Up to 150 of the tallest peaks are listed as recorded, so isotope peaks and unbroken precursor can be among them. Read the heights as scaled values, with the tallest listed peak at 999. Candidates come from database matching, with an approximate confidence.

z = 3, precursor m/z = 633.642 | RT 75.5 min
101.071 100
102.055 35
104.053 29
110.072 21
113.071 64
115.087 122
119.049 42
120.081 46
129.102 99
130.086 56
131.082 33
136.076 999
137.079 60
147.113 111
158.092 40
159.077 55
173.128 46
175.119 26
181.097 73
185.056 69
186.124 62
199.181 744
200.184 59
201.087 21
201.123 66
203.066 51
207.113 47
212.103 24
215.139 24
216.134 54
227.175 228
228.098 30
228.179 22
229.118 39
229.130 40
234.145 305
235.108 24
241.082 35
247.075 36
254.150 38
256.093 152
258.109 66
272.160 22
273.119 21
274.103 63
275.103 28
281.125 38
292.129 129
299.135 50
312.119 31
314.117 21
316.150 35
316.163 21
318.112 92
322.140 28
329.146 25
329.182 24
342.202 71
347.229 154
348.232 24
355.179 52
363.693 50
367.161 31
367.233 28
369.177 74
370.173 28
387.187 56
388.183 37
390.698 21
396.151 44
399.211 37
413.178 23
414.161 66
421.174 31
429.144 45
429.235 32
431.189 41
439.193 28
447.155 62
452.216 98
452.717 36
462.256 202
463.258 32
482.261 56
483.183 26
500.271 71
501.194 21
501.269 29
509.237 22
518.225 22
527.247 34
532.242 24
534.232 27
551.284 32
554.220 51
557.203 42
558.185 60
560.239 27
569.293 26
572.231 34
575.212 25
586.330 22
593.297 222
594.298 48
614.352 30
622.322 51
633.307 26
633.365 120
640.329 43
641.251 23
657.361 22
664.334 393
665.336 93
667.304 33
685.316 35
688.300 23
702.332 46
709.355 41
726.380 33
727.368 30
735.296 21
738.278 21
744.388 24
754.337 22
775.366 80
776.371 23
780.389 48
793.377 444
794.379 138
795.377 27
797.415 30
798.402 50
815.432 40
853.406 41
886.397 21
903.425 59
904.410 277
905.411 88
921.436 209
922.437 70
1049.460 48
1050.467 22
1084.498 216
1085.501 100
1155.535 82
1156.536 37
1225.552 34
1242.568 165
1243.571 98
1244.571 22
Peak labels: 136.076 imm. Y; 199.181 a(2); 793.377 y(7); 664.334 y(6); 234.145 y(2); 904.410 y(8)-NH3; 227.175 b(2); 593.297 y(5); 1084.498 y(9); 921.436 y(8); 462.256 y(4); 1242.568 y(11); 347.229 y(3); 256.093 internal DSA-H2O; 794.379 y(7) 13C; 292.129 internal YQ; 147.113 y(1); 101.071 imm. Q; 1085.501 y(9) 13C; 129.102 y(1)-H2O; 452.216 y(8)-H2O²⁺; 1243.571 y(11) 13C; 665.336 y(6) 13C; 318.112 internal AMD; 905.411 y(8)-NH3 13C; 1155.535 y(10); 775.366 y(7)-H2O; 500.271 b(5); 342.202 b(3); 922.437 y(8) 13C; 185.056 internal DS-H2O; 258.109 internal QE; 201.123 internal IS; 274.103 internal DSA; 447.155 internal EAMD; 137.079 imm. Y 13C; 200.184 a(2) 13C; 903.425 y(8)-H2O; 387.187 internal IDSA; 482.261 b(5)-H2O; 130.086 y(1)-NH3; 159.077 internal SA; 216.134 y(2)-H2O; 203.066 internal DS; 363.693 b(7)-H2O²⁺; 798.402 b(8)-NH3; 594.298 y(5) 13C; 207.113 internal AY-CO; 173.128 internal IS-CO; 640.329 b(6)-NH3; 431.189 internal DSAR[+0.9840]; 229.130 internal AR[+0.9840]; 815.432 b(8); 229.118 internal ID; 399.211 b(8)-H2O²⁺; 388.183 y(7)-H2O²⁺; 1156.536 y(10) 13C; 247.075 internal MD; 452.717 y(8)-H2O²⁺ 13C; 316.150 internal IDS; 102.055 imm. E; 1225.552 y(11)-NH3; 131.082 internal SA-CO; 726.380 b(7)-H2O; 429.235 b(4); 463.258 y(4) 13C; 421.174 internal YQE; 727.368 b(7)-NH3; 797.415 b(8)-H2O; 104.053 imm. M; 322.140 internal SAY; 795.377 y(7) 13C2; 329.146 internal QEA; 235.108 internal AY; 744.388 b(7); 329.182 b(6)²⁺; 348.232 y(3) 13C; 776.371 y(7)-H2O 13C; 228.179 b(2) 13C; 657.361 b(6); 1244.571 y(11) 13C2; 201.087 internal EA; 316.163 internal SAR[+0.9840]
Putative peptide: IIDSAR[+0.9840]SAYQEAMDISK (0.99)
PTMs: citrullination on R6; Molecular formula: C80H131N21O30S; Calculated monoisotopic mass: 1897.9091 Da; Bonds covered: 15 of 16; Source protein: 14-3-3 protein sigma (SFN, P31947); Precursor neutral mass: 1897.904 Da; Order taken from the database: none

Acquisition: The analysed material came from Homo sapiens. Conditions of this sample: material: saliva; clinical group: healthy; fraction: 4. Digest: trypsin. Peptide fragmentation: HCD.